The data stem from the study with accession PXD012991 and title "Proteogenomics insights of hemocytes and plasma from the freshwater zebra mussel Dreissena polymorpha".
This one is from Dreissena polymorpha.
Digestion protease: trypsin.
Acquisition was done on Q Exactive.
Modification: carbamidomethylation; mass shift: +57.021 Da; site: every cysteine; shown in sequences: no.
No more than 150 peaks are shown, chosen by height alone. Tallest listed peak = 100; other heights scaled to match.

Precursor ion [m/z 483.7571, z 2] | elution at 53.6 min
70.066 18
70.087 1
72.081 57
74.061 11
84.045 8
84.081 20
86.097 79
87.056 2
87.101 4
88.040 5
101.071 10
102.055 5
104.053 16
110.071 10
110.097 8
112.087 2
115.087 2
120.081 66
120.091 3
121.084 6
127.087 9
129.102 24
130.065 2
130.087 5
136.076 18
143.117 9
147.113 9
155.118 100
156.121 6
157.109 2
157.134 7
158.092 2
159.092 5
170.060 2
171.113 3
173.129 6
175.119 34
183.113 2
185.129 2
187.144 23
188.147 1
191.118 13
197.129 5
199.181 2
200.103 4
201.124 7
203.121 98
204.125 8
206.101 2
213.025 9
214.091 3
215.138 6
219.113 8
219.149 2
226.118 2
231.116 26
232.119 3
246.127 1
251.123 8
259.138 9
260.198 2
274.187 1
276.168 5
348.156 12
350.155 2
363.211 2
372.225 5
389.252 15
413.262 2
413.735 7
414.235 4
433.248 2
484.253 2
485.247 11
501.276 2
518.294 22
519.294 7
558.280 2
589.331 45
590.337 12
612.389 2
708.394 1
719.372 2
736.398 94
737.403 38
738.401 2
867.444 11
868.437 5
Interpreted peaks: 175.119 [y(1) +R], 276.168 [y(2) +T], 389.252 [y(3) +I], 518.294 [y(4) +E], 589.331 [y(5) +A], 736.398 [y(6) +F], 867.444 [y(7) +M], 231.116 [b(2) +VM], 157.109 [y(1)-H2O], 158.092 [y(1)-NH3], 259.138 [y(2)-NH3], 372.225 [y(3)-NH3], 719.372 [y(6)-NH3], 203.121 [a(2)], 187.144 [internal IT-CO], 191.118 [internal FA-CO], 197.129 [internal IT-H2O], 215.138 [internal IT], 219.113 [internal FA], 348.156 [internal FAE], 350.155 [internal MFA], 72.081 [V immonium], 74.061 [T immonium], 84.045 [E-H2O immonium], 86.097 [L/I immonium], 102.055 [E immonium], 104.053 [M immonium], 112.087 [R-NH3 immonium], 120.081 [F immonium], 87.101 [L/I immonium iso1], 121.084 [F immonium iso1], 188.147 [internal IT-CO iso1], 204.125 [a(2) iso1], 232.119 [b(2) iso1], 519.294 [y(4) iso1], 590.337 [y(5) iso1], 737.403 [y(6) iso1], 738.401 [y(6) iso2]
Sequence: VMFAEITR
Conf.: confident, 99%
Modified residues: none; Elemental formula: C43H71N11O12S; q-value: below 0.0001; Neutral mass: 965.500 Da; Order not shown by the fragments: none